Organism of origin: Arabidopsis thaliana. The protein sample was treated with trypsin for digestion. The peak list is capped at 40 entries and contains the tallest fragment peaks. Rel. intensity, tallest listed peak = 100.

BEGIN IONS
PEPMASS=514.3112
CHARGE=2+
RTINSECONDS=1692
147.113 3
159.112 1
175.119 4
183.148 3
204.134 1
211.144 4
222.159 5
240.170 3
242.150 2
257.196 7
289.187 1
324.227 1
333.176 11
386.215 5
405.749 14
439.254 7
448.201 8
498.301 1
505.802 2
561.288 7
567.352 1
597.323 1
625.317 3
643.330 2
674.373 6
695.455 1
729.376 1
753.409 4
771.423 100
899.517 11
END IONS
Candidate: KKPLLDGEK (99%)
PTMs: none
Elemental formula: C46H82N12O14
Error: +0.5 ppm
Matched intensity: 84%
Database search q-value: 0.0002
Order not shown by the fragments: G7-E8
Marked peaks:
| m/z | ion |
|---|---|
| 147.113 | y1 |
| 183.148 | int(PL-CO) |
| 211.144 | int(PL) |
| 240.170 | b2-NH3 |
| 257.196 | b2 |
| 324.227 | int(PLL) |
| 333.176 | y3 |
| 386.215 | y7²⁺ |
| 439.254 | int(PLLD) |
| 448.201 | y4 |
| 561.288 | y5 |
| 625.317 | int(PLLDGE) |
| 674.373 | y6 |
| 753.409 | y7-H2O |
| 771.423 | y7 |
| 899.517 | y8 |